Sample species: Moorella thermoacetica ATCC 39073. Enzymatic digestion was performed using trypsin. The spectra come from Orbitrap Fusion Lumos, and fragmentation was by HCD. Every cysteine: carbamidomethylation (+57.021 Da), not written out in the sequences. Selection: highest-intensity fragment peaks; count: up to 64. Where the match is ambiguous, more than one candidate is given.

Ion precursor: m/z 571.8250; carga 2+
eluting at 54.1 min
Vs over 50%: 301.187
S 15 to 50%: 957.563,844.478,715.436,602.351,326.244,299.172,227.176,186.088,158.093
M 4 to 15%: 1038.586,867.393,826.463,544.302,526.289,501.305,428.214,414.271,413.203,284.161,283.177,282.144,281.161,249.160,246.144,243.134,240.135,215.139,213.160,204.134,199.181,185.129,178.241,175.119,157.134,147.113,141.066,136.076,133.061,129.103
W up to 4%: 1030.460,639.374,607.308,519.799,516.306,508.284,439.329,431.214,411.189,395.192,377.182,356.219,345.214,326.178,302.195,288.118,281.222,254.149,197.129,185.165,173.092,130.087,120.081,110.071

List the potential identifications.
NALEITSLPGK
Posterior probability: 0.99

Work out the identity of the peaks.
y1 +K (147.113), y2 +G (204.134), y3 +P (301.187), y4 +L (414.271), y5 +S (501.305), y6 +T (602.351), y7 +I (715.436), y8 +E (844.478), y9 +L (957.563), b2 +NA (186.088), b3 +L (299.172), b4 +E (428.214), y1-H2O (129.103), y1-NH3 (130.087), y3-H2O (283.177), y3-NH3 (284.161), y8-H2O (826.463), b3-H2O (281.161), b3-NH3 (282.144), b4-NH3 (411.189), a2 (158.093), int AL-CO (157.134), int AL (185.129), int IT-H2O (197.129), int IT (215.139), int LE (243.134), int LEI (356.219), int EITS (431.214)

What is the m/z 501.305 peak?
That peak, m/z 501.305, is y5: the last 5 residues (SLPGK), charge 1+.

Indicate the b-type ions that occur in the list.
b2, b3 and b4.

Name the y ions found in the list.
y1, y2, y3, y4, y5, y6, y7, y8 and y9.

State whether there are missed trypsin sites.
None.